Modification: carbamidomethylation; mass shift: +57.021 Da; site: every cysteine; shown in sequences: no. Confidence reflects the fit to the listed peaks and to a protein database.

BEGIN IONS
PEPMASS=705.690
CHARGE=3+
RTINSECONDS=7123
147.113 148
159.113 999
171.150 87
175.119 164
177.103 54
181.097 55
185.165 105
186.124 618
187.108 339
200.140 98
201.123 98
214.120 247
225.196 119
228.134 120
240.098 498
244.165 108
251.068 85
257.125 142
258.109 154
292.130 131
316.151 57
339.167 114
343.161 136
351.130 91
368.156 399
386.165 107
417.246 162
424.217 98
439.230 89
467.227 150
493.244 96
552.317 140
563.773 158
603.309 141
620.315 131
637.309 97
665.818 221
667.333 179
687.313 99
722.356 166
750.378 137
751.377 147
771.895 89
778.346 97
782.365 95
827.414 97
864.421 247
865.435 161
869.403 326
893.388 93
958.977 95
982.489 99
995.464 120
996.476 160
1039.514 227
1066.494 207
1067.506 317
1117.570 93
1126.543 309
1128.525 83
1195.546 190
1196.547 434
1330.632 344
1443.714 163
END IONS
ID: SVEQQVIGFSGLSDDKNYK via the M+1 peak
Certainty: 90%
Not ruled out: nothing close
Elemental formula: C92H144N24O33
Calculated monoisotopic mass: 2113.0328 Da
Backbone bonds with an ion: 14 of 18
Source protein: BAG family molecular chaperone regulator 5 (BAG5, Q9UL15)
Position in protein: 22-40
Protein's organism: Homo sapiens
Measured neutral mass: 2114.048 Da (M+1 peak)
Order taken from the database: S1-V2, N17-Y18
What each peak is: 159.113 a2; 368.156 int EQQ-H2O; 1330.632 y12; 187.108 b2; 869.403 y7; 1126.543 y10; 1039.514 y9; 665.818 y12++; 722.356 y13++; 1443.714 y13; 563.773 y10++; 147.113 y1; 552.317 y4; 292.130 int GFS; 386.165 int EQQ; 982.489 y8; 424.217 y3; 827.414 y15-NH3++; 637.309 y11++; 782.365 y6; 771.895 y14++; 316.151 b3

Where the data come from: Origin (species): Homo sapiens. Proteins were digested with trypsin. The peptide ions were fragmented by HCD.